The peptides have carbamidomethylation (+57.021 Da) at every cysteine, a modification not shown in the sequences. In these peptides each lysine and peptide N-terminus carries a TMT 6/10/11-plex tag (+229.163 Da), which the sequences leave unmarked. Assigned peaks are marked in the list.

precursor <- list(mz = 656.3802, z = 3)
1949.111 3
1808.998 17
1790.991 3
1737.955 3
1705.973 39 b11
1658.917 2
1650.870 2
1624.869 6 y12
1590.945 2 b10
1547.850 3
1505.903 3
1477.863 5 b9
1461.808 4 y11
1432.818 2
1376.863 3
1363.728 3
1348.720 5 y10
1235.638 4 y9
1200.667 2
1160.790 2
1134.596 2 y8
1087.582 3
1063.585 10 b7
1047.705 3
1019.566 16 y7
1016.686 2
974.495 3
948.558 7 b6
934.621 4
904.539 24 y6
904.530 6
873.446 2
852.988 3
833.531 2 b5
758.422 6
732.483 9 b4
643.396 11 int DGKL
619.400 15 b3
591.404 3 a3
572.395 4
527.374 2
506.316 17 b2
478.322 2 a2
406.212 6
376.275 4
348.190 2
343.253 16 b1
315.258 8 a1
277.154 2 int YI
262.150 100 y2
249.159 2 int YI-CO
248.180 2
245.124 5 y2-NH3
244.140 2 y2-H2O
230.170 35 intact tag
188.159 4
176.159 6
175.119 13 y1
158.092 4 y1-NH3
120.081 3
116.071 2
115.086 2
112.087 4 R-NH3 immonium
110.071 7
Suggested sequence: LYILTDDGKLDSR
Certainty: confident, 99%
Modifications: only the fixed ones | Calculated mass: 1966.1141 Da | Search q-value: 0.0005 | Protein: DUF985 domain-containing protein (NEMVEDRAFT_v1g192342, A7SQ90) | Residues: 80-92 | Observed mass: 1966.119 Da

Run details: The sample is from Nematostella vectensis. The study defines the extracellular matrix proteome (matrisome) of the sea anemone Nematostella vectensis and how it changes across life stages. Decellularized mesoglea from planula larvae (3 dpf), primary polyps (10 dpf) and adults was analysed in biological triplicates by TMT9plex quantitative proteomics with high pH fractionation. Recorded for this sample: material: decellularized mesoglea (extracellular matrix). Cleavage enzyme: trypsin. Spectra from Q Exactive.